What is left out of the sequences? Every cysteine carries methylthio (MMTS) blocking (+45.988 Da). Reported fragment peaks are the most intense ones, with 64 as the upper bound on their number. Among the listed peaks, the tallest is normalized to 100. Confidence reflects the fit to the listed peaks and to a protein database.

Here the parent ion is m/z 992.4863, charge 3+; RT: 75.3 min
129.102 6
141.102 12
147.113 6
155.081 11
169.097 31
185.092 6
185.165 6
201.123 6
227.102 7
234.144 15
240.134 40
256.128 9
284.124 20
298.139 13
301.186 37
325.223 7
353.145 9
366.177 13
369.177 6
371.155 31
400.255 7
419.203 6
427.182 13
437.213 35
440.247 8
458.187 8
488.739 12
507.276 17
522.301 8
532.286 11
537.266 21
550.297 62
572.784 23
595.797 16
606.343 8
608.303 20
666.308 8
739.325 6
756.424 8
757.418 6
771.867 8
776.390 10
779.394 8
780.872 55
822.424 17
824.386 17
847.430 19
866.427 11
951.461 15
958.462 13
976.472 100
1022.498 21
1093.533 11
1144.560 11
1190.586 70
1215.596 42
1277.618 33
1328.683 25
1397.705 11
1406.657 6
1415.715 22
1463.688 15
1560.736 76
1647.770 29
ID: EVHALPEAEPAAISPGESPAAESEVSSVSK (firm, 99%)
PTMs: none
Formula: C127H203N33O49
Monoisotopic mass: 2974.4407 Da
Mass error: -1.2 ppm
Matched intensity: 90%
Backbone bonds with an ion: 23 of 29
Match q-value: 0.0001
Protein match: Uncharacterized protein (MARPO_0081s0068, A0A2R6WKH0)
Protein positions: 2961-2990
Species: Marchantia polymorpha
Measured neutral mass: 2974.437 Da
Peak annotations: 129.10 y1-H2O | 141.10 internal PA-CO | 147.11 y1 | 155.08 internal PG | 169.10 internal PA | 185.09 internal SP | 201.12 a2 | 227.10 internal PE | 234.14 y2 | 240.13 internal PAA | 256.13 internal SPA | 284.12 internal PGE | 298.14 internal PEA | 366.18 b3 | 369.18 internal AEPA | 371.16 internal SPGE | 419.20 b4-H2O | 427.18 internal PEAE | 437.21 b4 | 440.25 internal PAAIS | 488.74 b9++ | 507.28 y5 | 522.30 a5 | 532.29 b5-H2O | 537.27 b10++ | 550.30 b5 | 572.78 b11++ | 595.80 y12++ | 606.34 y6 | 608.30 b12++ | 771.87 y16-H2O++ | 776.39 b7 | 780.87 y16++ | 822.42 y8 | 824.39 y17++ | 847.43 b8 | 951.46 y9 | 958.46 b9-H2O | 976.47 b9 | 1022.50 y10 | 1093.53 y11 | 1144.56 b11 | 1190.59 y12 | 1215.60 b12 | 1277.62 y13 | 1328.68 b13 | 1397.71 b14-H2O | 1406.66 y14 | 1415.72 b14 | 1463.69 y15 | 1560.74 y16 | 1647.77 y17

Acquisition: The specimen is from Marchantia polymorpha. The proteins were cleaved with trypsin. Fragmentation: HCD; instrument: Orbitrap Exploris 480.